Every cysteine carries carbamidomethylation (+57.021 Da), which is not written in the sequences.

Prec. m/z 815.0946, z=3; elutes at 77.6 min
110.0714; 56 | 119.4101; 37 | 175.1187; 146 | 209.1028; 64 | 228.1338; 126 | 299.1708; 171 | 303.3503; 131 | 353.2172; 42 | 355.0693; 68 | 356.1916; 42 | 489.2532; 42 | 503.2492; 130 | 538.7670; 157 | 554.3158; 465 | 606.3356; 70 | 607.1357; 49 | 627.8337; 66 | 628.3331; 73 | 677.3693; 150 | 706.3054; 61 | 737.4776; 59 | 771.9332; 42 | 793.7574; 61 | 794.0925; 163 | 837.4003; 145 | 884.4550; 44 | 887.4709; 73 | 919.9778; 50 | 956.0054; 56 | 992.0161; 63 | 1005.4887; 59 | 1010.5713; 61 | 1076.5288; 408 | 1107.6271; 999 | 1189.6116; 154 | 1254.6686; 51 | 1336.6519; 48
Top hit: INAVAHACPAALM(ox)PGSEHLALKR (firm, 99%)
Modifications: oxidation on M13; Formula: C105H175N33O30S2; Error: -0.2 ppm; Share of listed intensity explained: 85%; Cleavages seen: 12 of 22; Precursor neutral mass: 2442.262 Da
Explained peaks:
110.0714; 56 "Imm-H" | 119.4101; 37 "none" | 175.1187; 146 "y1" | 209.1028; 64 "int. AH" | 228.1338; 126 "b2" | 299.1708; 171 "b3" | 303.3503; 131 "none" | 353.2172; 42 "int. PAAL" | 355.0693; 68 "none" | 356.1916; 42 "int. NAVA" | 489.2532; 42 "none" | 503.2492; 130 "b10²⁺" | 538.7670; 157 "b11²⁺" | 554.3158; 465 "y10²⁺" | 606.3356; 70 "b6" | 607.1357; 49 "none" | 627.8337; 66 "y11²⁺" | 628.3331; 73 "y11²⁺ iso1" | 677.3693; 150 "b7" | 706.3054; 61 "none" | 737.4776; 59 "y6" | 771.9332; 42 "none" | 793.7574; 61 "parent-CH4SO³⁺" | 794.0925; 163 "parent-CH4SO³⁺ iso1" | 837.4003; 145 "b8" | 884.4550; 44 "none" | 887.4709; 73 "none" | 919.9778; 50 "none" | 956.0054; 56 "none" | 992.0161; 63 "none" | 1005.4887; 59 "b10" | 1010.5713; 61 "y9" | 1076.5288; 408 "b11" | 1107.6271; 999 "y10" | 1189.6116; 154 "b12" | 1254.6686; 51 "y11" | 1336.6519; 48 "b13"

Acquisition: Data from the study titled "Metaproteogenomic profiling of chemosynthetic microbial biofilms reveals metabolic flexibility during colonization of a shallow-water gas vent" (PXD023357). Conditions of this sample: organism: microbial mat metagenome (Epsilon- and Gammaproteobacteria); material: filamentous microbial biofilm; setting: shallow-water marine gas vent, about 3 m depth; extract: total protein, Laemmli buffer and urea, in-gel trypsin digest; method: label-free nanoLC-MS/MS, C18, Q Exactive HF, data-dependent acquisition. Digestion of the proteins employed trypsin.